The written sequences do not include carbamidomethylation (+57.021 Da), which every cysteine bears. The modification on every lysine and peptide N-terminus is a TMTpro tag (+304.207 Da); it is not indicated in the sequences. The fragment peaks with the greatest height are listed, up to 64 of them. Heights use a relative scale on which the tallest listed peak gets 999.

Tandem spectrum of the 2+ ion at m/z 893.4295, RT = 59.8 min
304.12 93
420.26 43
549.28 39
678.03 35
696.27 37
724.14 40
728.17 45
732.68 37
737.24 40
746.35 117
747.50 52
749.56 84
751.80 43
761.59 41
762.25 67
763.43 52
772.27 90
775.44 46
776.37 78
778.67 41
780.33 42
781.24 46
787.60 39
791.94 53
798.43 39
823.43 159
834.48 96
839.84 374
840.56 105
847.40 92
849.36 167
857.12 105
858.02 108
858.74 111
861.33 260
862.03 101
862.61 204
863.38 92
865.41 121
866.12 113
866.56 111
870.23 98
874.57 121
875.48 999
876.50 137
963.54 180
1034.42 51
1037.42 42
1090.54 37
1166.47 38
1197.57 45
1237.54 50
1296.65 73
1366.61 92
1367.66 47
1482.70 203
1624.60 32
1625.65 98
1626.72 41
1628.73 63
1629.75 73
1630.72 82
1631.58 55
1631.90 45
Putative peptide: DEAEVDAYVADER - probable
Modifications: only the fixed ones
Formula: C69[13C]7H117N17[15N]2O30
Precursor mass error: +3.1 ppm
Matched intensity: 19%
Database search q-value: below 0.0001
Protein's organism: Streptomyces formicae
Explained peaks:
304.12 93 y2
420.26 43 b1
549.28 39 b2
678.03 35 unassigned
696.27 37 unassigned
724.14 40 unassigned
728.17 45 unassigned
732.68 37 unassigned
737.24 40 unassigned
746.35 117 unassigned
747.50 52 unassigned
749.56 84 b4
751.80 43 unassigned
761.59 41 unassigned
762.25 67 unassigned
763.43 52 unassigned
772.27 90 unassigned
775.44 46 unassigned
776.37 78 unassigned
778.67 41 unassigned
780.33 42 unassigned
781.24 46 unassigned
787.60 39 unassigned
791.94 53 unassigned
798.43 39 unassigned
823.43 159 y7
834.48 96 unassigned
839.84 374 unassigned
840.56 105 unassigned
847.40 92 unassigned
849.36 167 unassigned
857.12 105 unassigned
858.02 108 unassigned
858.74 111 unassigned
861.33 260 unassigned
862.03 101 unassigned
862.61 204 unassigned
863.38 92 unassigned
865.41 121 unassigned
866.12 113 unassigned
866.56 111 unassigned
870.23 98 unassigned
874.57 121 unassigned
875.48 999 unassigned
876.50 137 unassigned
963.54 180 b6
1034.42 51 b7
1037.42 42 y9
1090.54 37 unassigned
1166.47 38 y10
1197.57 45 b8
1237.54 50 y11
1296.65 73 b9
1366.61 92 y12
1367.66 47 unassigned
1482.70 203 b11
1624.60 32 unassigned
1625.65 98 unassigned
1626.72 41 unassigned
1628.73 63 unassigned
1629.75 73 unassigned
1630.72 82 unassigned
1631.58 55 unassigned
1631.90 45 unassigned

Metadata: Sample source (organism): Streptomyces formicae. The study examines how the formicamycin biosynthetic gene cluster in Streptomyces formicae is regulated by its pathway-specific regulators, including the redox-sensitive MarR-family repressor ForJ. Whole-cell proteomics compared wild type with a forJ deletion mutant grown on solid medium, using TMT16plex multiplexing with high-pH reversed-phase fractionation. Conditions of this sample: material: whole-cell biomass; medium: SFM agar; time: 5 days growth. The protease used was trypsin. Mass spectrometer: Orbitrap Eclipse. Fragmentation method: CID. Fragments were measured at unit resolution, so match them within 0.5 m/z.